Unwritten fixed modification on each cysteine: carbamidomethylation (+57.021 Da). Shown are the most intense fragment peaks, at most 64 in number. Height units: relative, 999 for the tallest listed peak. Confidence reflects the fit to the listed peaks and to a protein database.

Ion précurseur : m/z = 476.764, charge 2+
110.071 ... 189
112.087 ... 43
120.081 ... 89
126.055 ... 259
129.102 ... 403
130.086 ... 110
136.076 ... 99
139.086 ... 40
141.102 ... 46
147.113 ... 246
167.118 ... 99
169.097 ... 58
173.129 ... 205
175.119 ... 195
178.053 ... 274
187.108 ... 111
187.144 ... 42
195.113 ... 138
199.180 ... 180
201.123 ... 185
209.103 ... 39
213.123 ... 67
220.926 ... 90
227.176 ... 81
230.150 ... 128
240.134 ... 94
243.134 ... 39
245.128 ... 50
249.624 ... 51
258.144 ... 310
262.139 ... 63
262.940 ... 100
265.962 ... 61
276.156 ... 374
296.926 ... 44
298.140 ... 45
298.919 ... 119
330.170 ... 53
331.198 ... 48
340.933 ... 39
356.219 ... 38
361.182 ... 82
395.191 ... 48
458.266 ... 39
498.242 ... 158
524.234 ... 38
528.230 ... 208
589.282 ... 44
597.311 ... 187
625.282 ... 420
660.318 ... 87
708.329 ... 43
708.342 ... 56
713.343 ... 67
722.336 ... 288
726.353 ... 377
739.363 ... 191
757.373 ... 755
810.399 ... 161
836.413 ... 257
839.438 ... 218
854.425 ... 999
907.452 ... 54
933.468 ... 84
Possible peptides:
  ILEVHGER [0.99]
Modified residues: none
Monoisotopic mass: 951.5138 Da
Share of listed intensity explained: 19%
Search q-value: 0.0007
Measured neutral mass: 951.513 Da
Order not fixed by the main ion series: G6-E7
Peak labels:
H immonium	110.071
R-17 immonium	112.087
y1	175.119
a2	199.180
b2	227.176
y4^2	249.624
b3	356.219
y3	361.182
y4	498.242
y5	597.311
y6-18	708.342
y6	726.353
y7	839.438

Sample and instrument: Protein digestion was performed with trypsin. Fragments with a clear isotope pattern were recalculated as singly charged ions.